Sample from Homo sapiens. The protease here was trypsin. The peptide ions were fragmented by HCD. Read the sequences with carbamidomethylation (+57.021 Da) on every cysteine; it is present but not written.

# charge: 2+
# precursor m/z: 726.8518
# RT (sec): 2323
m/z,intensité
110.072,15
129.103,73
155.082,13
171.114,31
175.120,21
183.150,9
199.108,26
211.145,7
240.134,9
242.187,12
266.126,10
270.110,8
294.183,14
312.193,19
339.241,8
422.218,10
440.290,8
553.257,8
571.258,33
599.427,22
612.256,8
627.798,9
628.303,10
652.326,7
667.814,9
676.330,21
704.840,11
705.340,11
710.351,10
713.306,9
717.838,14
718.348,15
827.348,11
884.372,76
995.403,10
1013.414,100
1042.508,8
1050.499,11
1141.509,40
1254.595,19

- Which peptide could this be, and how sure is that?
  TPLKEGNTNCYR [99%]

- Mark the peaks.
  a2 = 171.114 | y1 = 175.120 | PL-CO internal = 183.150 | b2 = 199.108 | PL internal = 211.145 | LK internal = 242.187 | b3-H2O = 294.183 | b3 = 312.193 | PLK internal = 339.241 | b4 = 440.290 | y9²⁺ = 571.258 | y4 = 612.256 | y10²⁺ = 627.798 | y10²⁺ M+1 = 628.303 | y11-NH3²⁺ = 667.814 | y11²⁺ = 676.330 | y5 = 713.306 | p-H2O²⁺ = 717.838 | y6 = 827.348 | y7 = 884.372 | y8-H2O = 995.403 | y8 = 1013.414 | y9 = 1141.509 | y10 = 1254.595

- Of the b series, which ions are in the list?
  b2, b3 and b4.